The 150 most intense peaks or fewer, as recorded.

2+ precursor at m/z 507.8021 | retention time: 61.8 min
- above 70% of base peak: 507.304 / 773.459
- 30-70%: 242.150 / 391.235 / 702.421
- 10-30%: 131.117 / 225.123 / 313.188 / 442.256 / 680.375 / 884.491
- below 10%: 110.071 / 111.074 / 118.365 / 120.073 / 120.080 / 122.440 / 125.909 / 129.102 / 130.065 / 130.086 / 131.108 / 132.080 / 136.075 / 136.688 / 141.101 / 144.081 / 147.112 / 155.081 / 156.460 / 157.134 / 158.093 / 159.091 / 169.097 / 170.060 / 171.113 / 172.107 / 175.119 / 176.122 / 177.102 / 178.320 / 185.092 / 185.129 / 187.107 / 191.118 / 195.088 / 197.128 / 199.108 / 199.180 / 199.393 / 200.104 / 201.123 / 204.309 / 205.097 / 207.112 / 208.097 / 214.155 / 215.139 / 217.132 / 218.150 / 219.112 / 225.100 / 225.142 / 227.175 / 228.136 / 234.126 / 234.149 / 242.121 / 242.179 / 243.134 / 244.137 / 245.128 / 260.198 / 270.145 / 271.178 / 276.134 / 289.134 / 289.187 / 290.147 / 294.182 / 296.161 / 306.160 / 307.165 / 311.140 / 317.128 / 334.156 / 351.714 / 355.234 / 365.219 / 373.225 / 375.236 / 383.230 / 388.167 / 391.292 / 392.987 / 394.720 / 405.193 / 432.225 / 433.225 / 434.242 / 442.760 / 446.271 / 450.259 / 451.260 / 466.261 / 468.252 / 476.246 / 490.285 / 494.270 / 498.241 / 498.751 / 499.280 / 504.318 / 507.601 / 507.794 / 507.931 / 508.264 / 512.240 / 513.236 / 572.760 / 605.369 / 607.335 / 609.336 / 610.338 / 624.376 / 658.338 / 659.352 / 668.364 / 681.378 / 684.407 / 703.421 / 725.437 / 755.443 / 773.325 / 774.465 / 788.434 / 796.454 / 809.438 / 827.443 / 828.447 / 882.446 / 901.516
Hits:
1. LQAPTIPFK	99%
PTMs: none
Share of listed intensity explained: 58%
Observed mass: 1013.590 Da
Order not shown by the fragments: none
Fragment matches: y(1) at 147.112, y(2) at 294.182, y(3) at 391.235, y(4) at 504.318, y(5) at 605.369, y(6) at 702.421, y(6)^2+ at 351.714, y(7) at 773.459, y(8) at 901.516, y(8)^2+ at 451.260, b(2) at 242.150, b(3) at 313.188, b(6) at 624.376, y(1)-H2O at 129.102, y(1)-NH3 at 130.086, y(3)-H2O at 373.225, y(6)-H2O at 684.407, y(7)-H2O at 755.443, y(8)-NH3 at 884.491, y(8)-H2O^2+ at 442.256, b(2)-NH3 at 225.123, b(3)-NH3 at 296.161, a(2) at 214.155, internal-AP-CO at 141.101, internal-AP at 169.097, internal-PT-CO at 171.113, internal-QA-CO at 172.107, internal-TI-H2O at 197.128, internal-PT at 199.108, internal-QA at 200.104, internal-TI at 215.139, internal-PF at 245.128, internal-APT at 270.145, internal-APTI at 383.230, imm(F) at 120.080, y(8)-H2O^2+ isotope at 442.760, y(6) isotope at 703.421, y(7) isotope at 774.465
Probable co-eluting peptide: WFAYALSR, charge 2, m/z 507.26; its peaks: y(1) at 175.119, b(2) at 334.156, y(3) at 375.236, b(3) at 405.193, y(4) at 446.271, y(5) at 609.336, y(6) at 680.375, y(7) at 827.443

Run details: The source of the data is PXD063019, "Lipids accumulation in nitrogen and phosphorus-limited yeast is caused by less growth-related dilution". Species in the dataset: Yarrowia lipolytica and Rhodotorula toruloides. The digesting enzyme was trypsin. Precursors were fragmented using HCD.